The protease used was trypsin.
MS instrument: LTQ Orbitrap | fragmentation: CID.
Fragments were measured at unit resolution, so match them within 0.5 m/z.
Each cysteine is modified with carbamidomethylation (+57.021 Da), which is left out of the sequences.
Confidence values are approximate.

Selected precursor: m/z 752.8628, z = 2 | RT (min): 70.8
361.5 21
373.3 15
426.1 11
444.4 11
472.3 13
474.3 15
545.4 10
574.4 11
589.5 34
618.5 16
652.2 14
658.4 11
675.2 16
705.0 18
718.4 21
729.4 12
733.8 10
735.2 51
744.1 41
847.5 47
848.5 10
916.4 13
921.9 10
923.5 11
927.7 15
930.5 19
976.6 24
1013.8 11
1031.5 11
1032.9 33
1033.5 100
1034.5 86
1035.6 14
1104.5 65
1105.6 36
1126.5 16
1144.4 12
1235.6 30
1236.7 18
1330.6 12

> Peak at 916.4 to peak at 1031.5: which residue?
That is a gap of 115.1, so it matches aspartate (D) (residue mass 115.0).

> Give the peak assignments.
y2 +WR	361.5
y3 +I	474.3
y4 +D	589.5
y5 +E	718.4
y6 +E	847.5
y7 +E	976.6
y8 +G	1033.5
y9 +A	1104.5
y10 +M	1235.6
y10++	618.5
y11++ +I	675.2
b5	472.3
b7 +GE	658.4
b9 +EE	916.4
b10 +D	1031.5
b12 +IW	1330.6
b11-H2O	1126.5
a4	373.3
a5	444.4
precursor-H2O++	744.1
y6 M+1	848.5
y9 M+1	1105.6
y10 M+1	1236.7

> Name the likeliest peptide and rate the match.
VGIMAGEEEDIWR, probability 0.99

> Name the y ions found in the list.
y2, y3, y4, y5, y6, y7, y8, y9, y10 and y11.

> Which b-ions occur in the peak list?
b5, b7, b9, b10 and b12.